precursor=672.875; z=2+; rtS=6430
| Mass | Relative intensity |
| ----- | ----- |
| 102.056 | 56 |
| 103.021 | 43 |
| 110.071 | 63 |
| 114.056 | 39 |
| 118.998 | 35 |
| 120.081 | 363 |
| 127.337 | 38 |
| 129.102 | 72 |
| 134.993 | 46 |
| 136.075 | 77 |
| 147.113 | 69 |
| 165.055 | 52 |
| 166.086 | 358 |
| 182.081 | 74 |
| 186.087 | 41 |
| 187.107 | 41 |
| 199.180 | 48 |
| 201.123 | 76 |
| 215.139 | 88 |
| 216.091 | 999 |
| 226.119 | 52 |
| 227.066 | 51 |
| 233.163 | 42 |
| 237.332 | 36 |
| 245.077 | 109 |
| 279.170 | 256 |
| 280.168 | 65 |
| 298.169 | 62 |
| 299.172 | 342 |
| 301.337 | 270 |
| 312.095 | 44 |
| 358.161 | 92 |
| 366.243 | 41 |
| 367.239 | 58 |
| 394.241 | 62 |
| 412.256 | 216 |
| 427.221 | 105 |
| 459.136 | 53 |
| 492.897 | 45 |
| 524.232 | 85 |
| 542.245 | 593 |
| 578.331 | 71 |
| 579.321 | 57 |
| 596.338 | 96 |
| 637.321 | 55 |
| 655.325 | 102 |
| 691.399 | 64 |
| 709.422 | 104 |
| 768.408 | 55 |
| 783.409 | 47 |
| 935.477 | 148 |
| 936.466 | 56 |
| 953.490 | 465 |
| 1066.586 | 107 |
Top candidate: QGLLPSLEDLLF (very high, 99%)
Monoisotopic mass: 1343.7337 Da; Bonds covered: 8 of 11; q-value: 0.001; Species: Mus musculus; Precursor neutral mass: 1343.735 Da; Peptide ends: one end was not made by the enzyme
Peak annotations: 166.086 (y1) | 279.170 (y2) | 186.087 (b2) | 299.172 (b3) | 412.256 (b4) | 596.338 (b6) | 709.422 (b7) | 953.490 (b9) | 1066.586 (b10) | 394.241 (b4-H2O) | 578.331 (b6-H2O) | 579.321 (b6-NH3) | 935.477 (b9-H2O) | 936.466 (b9-NH3) | 201.123 (int. SL) | 227.066 (int. ED-H2O) | 245.077 (int. ED) | 358.161 (int. LED) | 427.221 (int. PSLE) | 542.245 (int. PSLED) | 655.325 (int. PSLEDL) | 102.056 (imm. E) | 120.081 (imm. F)

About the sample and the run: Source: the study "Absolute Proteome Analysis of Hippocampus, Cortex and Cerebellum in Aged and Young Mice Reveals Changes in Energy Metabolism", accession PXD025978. Species: Mus musculus. Sample conditions: strain: C57BL/10J; extract: SDS lysate, MED FASP LysC and trypsin digest. The digest was prepared with trypsin. How were the spectra acquired? On Q Exactive HF, using HCD.